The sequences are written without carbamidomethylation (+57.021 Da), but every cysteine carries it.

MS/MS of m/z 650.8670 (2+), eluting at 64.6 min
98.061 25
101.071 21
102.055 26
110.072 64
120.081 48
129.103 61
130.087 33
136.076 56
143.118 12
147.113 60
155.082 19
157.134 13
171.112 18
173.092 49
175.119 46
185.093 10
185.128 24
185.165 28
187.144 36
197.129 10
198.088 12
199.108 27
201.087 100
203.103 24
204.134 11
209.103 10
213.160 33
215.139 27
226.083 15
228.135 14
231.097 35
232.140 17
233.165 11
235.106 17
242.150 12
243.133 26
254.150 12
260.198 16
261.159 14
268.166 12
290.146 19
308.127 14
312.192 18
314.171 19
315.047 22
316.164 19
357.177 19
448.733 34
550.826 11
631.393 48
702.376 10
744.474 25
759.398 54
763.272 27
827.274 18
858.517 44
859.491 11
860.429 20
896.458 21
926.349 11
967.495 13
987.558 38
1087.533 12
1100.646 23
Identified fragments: b2 at 201.087, y1-H2O at 129.103, y1 at 147.113, a2 at 173.092, y5 at 631.393, y7 at 858.517, y8 at 987.558, y1-NH3 at 130.087, immonium E at 102.055, y6 at 744.474, y9 at 1100.646, immonium Q at 101.071, b3 at 314.171, int(LEN) at 357.177, y9++ at 550.826
Top hit: AELENLSQLRK (confident)
Monoisotopic mass: 1299.7147 Da; Error: +3.7 ppm; Explained intensity: 35%; Source protein: Spectrin beta chain (unc-70, E0AHA7); Position in protein: 891-901; Taxon: Caenorhabditis elegans; Observed mass: 1299.719 Da
Likely co-fragmented peptide: FSVAHGALVEDR [z=2] - y1 at 175.119, b2 at 235.106, y2 at 290.146, y6 at 702.376, y7 at 759.398, y8 at 896.458, y9 at 967.495

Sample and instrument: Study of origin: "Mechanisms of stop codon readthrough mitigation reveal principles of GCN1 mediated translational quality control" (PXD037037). The study covers Caenorhabditis elegans and Homo sapiens. Digestion of the proteins employed trypsin. Note that the data were acquired on Q Exactive HF with HCD fragmentation.